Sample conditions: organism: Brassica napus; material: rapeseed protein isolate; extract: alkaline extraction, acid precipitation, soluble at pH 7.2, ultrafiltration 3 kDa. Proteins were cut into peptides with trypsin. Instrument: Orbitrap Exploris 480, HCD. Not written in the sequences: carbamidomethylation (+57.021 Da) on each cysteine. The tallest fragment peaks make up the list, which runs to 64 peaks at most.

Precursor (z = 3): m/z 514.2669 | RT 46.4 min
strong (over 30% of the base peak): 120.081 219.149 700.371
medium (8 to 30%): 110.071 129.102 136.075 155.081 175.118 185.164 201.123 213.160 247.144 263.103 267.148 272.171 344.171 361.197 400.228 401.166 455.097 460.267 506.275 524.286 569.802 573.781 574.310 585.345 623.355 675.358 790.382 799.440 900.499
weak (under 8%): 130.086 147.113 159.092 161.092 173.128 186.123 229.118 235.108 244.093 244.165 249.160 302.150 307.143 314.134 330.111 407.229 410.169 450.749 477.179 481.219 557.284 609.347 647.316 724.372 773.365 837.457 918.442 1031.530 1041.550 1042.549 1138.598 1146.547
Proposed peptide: KFFTVQDTNVWR
Confidence in the match: 0.99
PTMs: none | Theoretical neutral mass: 1539.7834 Da | Mass error: -2.9 ppm | Intensity explained: 36% | Bond coverage: 8 of 11 | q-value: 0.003 | Measured neutral mass: 1539.779 Da
Fragment annotation:
120.081,F immonium
574.310,y4
790.382,y6
175.118,y1
361.197,y2
675.358,y5
506.275,b4-H2O
524.286,b4
460.267,y3
623.355,b5
344.171,y2-NH3
918.442,y7
159.092,W immonium
773.365,y6-NH3
557.284,y4-NH3
Apparently also in the isolation window: VFFDMTVDGKPAGR/3 at m/z 513.92, with b2 247.144, y4 400.228, y6 585.345, y7 700.371, y8 799.440, y10 1031.530